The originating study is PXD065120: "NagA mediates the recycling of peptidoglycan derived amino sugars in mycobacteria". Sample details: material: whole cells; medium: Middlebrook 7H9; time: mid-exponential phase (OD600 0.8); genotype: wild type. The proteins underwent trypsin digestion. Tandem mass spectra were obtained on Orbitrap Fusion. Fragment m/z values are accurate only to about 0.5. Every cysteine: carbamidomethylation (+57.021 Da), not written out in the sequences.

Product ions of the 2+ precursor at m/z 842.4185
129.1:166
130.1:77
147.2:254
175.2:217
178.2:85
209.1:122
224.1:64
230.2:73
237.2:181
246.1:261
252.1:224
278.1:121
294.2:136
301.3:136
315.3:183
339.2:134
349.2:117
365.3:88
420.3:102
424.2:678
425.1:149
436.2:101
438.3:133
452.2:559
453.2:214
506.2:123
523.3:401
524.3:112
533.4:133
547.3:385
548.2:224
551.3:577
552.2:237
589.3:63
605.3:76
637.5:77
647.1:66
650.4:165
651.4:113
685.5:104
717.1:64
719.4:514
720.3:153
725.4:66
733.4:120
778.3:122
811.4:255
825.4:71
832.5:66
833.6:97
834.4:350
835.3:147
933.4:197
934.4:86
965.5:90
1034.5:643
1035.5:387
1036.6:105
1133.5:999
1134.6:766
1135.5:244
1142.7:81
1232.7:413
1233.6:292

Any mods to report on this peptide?
None.

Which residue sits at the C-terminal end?
The residue is arginine (R).

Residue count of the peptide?
It contains 16 residues.

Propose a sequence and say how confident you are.
LSNHVVTVDGDTAEAR 99%

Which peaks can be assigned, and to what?
  175.2 y1
  246.1 y2
  547.3 y5
  719.4 y7
  834.4 y8
  933.4 y9
  1034.5 y10
  1133.5 y11
  1232.7 y12
  685.5 y13^2
  315.3 b3
  452.2 b4
  551.3 b5
  650.4 b6
  965.5 b9
  533.4 b5-H2O
  733.4 b7-H2O
  832.5 b8-H2O
  424.2 a4
  523.3 a5
  833.6 p-H2O^2
  453.2 b4 isotope
  552.2 b5 isotope
  720.3 y7 isotope
  835.3 y8 isotope
  934.4 y9 isotope
  1035.5 y10 isotope
  1134.6 y11 isotope
  1233.6 y12 isotope

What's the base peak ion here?
Identity of m/z 1133.5: y11 - the last 11 residues (VTVDGDTAEAR), charge 1+.

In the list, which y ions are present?
y1, y2, y5, y7, y8, y9, y10, y11, y12 and y13.

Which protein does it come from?
SnoaL-like domain-containing protein (MSMEI_6412, I7FV73), residues 68 to 83.